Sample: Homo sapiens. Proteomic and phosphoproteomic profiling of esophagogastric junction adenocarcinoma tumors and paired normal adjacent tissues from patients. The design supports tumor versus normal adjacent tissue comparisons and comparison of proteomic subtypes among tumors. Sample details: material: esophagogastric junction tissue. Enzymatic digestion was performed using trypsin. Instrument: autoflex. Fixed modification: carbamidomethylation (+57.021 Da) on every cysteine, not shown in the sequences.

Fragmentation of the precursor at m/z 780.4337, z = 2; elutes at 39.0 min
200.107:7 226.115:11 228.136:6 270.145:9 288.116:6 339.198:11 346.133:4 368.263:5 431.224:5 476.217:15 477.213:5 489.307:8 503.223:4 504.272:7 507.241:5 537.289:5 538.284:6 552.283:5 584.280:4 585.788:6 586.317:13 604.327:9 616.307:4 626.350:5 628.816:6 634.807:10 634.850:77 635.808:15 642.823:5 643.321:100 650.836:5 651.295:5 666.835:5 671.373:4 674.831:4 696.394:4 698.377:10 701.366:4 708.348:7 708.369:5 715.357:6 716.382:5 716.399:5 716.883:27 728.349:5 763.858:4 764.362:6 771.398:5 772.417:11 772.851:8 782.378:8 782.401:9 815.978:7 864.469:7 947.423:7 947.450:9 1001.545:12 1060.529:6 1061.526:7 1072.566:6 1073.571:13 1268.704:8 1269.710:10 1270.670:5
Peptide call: KYPVAHFIDQTLK
Certainty: almost certain, 99%
Next best: none
Modifications: none | Elemental formula: C74H114N18O19 | Bond coverage: 9 of 12 | Taxon: Homo sapiens | Precursor neutral mass: 1558.853 Da
Explained peaks:
- int(YPVA), 431.224
- y4, 489.307
- y10^2, 586.317
- y5, 604.327
- y11-NH3^2, 626.350
- y11^2, 634.850
- b11^2, 650.836
- b6, 696.394
- b12-H2O^2, 698.377
- y12^2, 716.382
- y7, 864.469
- y8, 1001.545
- y9, 1072.566
- y11, 1268.704
- y11 M+1, 1269.710